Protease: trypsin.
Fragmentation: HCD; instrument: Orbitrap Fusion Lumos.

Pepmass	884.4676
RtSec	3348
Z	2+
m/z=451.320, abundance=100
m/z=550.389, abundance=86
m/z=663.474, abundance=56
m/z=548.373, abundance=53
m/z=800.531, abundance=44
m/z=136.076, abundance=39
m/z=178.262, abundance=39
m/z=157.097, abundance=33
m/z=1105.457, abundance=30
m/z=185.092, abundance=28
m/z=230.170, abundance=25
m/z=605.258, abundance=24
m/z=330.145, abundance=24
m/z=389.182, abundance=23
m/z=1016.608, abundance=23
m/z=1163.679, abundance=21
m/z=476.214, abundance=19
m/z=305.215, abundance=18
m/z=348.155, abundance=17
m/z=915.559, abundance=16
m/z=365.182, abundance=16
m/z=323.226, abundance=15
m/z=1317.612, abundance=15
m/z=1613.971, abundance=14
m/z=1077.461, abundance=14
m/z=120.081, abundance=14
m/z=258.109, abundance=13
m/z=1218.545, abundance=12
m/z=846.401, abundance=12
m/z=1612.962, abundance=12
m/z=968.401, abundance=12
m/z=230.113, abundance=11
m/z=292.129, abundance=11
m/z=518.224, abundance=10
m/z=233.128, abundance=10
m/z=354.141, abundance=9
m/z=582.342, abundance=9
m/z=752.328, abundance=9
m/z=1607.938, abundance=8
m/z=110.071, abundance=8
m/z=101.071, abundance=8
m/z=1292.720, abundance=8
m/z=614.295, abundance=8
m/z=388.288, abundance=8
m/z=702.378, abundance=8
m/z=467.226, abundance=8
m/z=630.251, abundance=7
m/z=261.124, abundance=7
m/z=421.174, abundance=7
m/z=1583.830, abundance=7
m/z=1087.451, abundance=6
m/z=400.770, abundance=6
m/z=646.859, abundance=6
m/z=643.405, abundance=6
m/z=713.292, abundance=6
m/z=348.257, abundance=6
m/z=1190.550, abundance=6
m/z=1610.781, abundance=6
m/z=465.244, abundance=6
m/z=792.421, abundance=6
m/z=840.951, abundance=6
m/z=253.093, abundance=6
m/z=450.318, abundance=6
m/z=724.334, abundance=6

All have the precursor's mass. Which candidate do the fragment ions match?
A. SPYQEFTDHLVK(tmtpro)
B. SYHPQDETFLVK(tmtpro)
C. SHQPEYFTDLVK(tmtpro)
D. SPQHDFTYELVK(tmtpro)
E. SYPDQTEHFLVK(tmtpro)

Chosen: A (SPYQEFTDHLVK(tmtpro)).

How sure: 0.99
Identified fragments:
* 101.071 = Imm-Q
* 110.071 = Imm-H
* 120.081 = Imm-F
* 136.076 = Imm-Y
* 157.097 = a2
* 185.092 = b2
* 230.113 = int QE-CO
* 233.128 = int PY-CO
* 253.093 = int DH
* 258.109 = int QE
* 261.124 = int PY
* 292.129 = int YQ
* 305.215 = intact tag
* 330.145 = b3-H2O
* 348.155 = b3
* 354.141 = int TDH
* 389.182 = int PYQ
* 421.174 = int YQE
* 451.320 = y1
* 465.244 = int DHLV
* 467.226 = int TDHL
* 476.214 = b4
* 518.224 = int PYQE
* 550.389 = y2
* 582.342 = y7 2+
* 605.258 = b5
* 646.859 = y8 2+
* 663.474 = y3
* 702.378 = y9-NH3 2+
* 724.334 = a6
* 752.328 = b6
* 792.421 = y10 2+
* 800.531 = y4
* 840.951 = y11 2+
* 915.559 = y5
* 968.401 = b8
* 1016.608 = y6
* 1077.461 = a9
* 1087.451 = b9-H2O
* 1105.457 = b9
* 1163.679 = y7
* 1190.550 = a10
* 1218.545 = b10
* 1292.720 = y8
* 1317.612 = b11
* 1583.830 = y10